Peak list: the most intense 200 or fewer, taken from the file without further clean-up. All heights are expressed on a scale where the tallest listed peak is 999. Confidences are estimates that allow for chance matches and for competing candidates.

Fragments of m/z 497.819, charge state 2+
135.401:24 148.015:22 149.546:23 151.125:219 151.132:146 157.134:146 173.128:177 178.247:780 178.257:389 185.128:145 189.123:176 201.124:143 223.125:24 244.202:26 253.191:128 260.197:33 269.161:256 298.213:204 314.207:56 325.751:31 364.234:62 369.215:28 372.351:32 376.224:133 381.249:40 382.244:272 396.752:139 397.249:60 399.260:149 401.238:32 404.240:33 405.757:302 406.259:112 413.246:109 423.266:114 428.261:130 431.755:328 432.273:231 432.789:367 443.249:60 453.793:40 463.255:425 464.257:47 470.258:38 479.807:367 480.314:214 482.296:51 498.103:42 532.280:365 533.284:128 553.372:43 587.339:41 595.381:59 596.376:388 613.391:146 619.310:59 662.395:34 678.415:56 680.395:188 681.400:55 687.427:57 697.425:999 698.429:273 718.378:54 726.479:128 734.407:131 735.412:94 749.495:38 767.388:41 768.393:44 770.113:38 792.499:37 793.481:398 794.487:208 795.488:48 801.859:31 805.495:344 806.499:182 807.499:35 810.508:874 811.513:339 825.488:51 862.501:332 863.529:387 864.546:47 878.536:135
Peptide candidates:
- AILTTLIHL: 0.50
- ALITTILHL: 0.50
The I/L forms fit the peaks equally well.
Measured neutral mass: 993.623 Da
Ion assignments (first sequence):
157.134 → a2
185.128 → b2
269.161 → y2
298.213 → b3
364.234 → y3-H2O
381.249 → b4-H2O
382.244 → y3
396.752 → y7-H2O²⁺
399.260 → b4
405.757 → y7²⁺
406.259 → y7²⁺ 13C
423.266 → b8-H2O²⁺
432.273 → b8²⁺
482.296 → b5-H2O
595.381 → b6-H2O
596.376 → y5
613.391 → b6
697.425 → y6
698.429 → y6 13C
726.479 → b7
792.499 → y7-H2O
810.508 → y7
811.513 → y7 13C
863.529 → b8

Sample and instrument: The sample was sourced from Homo sapiens. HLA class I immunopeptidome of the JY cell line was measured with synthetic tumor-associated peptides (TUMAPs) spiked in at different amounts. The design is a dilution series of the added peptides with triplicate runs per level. The sample: strain: JY cell line. No enzymatic digestion preceded the measurement of these peptides. Fragmentation: CID.